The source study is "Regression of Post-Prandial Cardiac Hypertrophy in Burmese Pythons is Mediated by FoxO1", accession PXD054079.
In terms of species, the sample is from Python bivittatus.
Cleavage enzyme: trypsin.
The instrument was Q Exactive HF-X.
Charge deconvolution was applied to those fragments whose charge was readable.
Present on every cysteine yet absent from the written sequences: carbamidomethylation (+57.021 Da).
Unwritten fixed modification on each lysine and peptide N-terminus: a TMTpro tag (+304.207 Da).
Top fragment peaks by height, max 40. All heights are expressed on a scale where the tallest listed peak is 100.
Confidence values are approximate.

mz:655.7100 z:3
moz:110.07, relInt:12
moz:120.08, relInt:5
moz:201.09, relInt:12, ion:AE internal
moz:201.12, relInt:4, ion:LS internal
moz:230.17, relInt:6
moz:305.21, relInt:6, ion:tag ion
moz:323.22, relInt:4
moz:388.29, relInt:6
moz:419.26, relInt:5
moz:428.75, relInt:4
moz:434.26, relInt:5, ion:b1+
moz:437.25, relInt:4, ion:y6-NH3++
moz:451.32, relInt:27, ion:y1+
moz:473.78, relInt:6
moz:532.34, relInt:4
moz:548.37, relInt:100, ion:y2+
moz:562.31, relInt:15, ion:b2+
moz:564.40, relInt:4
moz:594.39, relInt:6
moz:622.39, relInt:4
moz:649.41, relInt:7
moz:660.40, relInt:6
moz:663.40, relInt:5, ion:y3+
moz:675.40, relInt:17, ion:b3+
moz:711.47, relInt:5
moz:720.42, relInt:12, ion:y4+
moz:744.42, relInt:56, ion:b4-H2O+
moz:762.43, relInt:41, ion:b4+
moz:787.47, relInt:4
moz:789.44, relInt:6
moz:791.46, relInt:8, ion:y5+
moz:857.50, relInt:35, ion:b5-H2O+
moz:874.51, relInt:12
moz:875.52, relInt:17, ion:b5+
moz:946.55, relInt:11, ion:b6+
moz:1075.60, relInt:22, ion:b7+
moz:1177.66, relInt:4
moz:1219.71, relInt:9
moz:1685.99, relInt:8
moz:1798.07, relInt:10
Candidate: EQLSLAEVAGDPK (prob. 99%)
PTMs: only the fixed ones
Elemental formula: C74[13C]14H147N17[15N]4O28
Theoretical neutral mass: 1964.1076 Da
Share of listed intensity explained: 75%
Bond coverage: 12 of 12
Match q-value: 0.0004
Protein's organism: Python bivittatus
Residues whose order the peaks leave open: none